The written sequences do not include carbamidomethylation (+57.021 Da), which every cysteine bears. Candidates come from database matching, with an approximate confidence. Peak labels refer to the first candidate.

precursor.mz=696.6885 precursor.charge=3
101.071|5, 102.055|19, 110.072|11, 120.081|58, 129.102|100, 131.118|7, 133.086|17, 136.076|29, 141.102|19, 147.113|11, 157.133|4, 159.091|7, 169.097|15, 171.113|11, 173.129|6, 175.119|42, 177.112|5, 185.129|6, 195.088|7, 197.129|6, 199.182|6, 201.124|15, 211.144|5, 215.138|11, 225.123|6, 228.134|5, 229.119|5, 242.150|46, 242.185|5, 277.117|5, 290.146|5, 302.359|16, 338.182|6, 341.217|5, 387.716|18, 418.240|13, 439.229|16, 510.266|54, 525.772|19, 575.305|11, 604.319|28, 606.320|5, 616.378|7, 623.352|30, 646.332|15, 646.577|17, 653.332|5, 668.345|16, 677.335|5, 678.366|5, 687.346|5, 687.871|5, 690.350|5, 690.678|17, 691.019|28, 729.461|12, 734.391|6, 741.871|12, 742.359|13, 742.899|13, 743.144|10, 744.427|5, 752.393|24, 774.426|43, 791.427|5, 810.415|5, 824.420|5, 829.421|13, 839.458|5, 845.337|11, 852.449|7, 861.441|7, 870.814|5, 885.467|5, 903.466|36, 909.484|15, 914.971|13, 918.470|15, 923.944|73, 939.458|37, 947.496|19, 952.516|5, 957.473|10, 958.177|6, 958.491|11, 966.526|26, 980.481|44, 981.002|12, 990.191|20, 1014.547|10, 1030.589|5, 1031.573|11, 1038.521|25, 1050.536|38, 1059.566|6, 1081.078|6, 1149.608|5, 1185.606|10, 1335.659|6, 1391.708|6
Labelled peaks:
Imm-E: 102.055
Imm-F: 120.081
Imm-Y: 136.076
b(3)-18(2+): 141.102
Imm-W: 159.091
internal-LG: 171.113
y(1): 175.119
internal-EV-28: 201.124
internal-EV: 229.119
b(2): 242.185
internal-FE: 277.117
y(2): 290.146
y(6)(2+): 387.716
y(3): 418.240
y(8)(2+): 525.772
y(9)(2+): 575.305
y(4): 604.319
b(6): 606.320
y(11)(2+): 668.345
p-18(3+): 690.678
p-17(3+): 691.019
y(12)(2+): 741.871
y(6): 774.426
b(8): 810.415
y(7)-18: 885.467
y(7): 903.466
y(16)(2+): 923.944
b(9): 939.458
b(17)(2+): 957.473
y(17)(2+): 980.481
b(10): 1038.521
y(8): 1050.536
y(9): 1149.608
b(11): 1185.606
y(11): 1335.659
Rank 1: KLGSGYFGEVFEGLWKDR
Chance of being right: 99%
Other possibilities: -
Mods: none
Calculated mass: 2087.0476 Da
Precursor error: -1.9 ppm
Cleavages seen: 13 of 17
Protein: Protein-tyrosine kinase 6 (PTK6, Q13882)
Species: Homo sapiens
Precursor neutral mass: 2087.044 Da

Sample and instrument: The material is from Homo sapiens. The sample: material: cultured breast cancer cells. Protease: trypsin. Precursors were fragmented using HCD.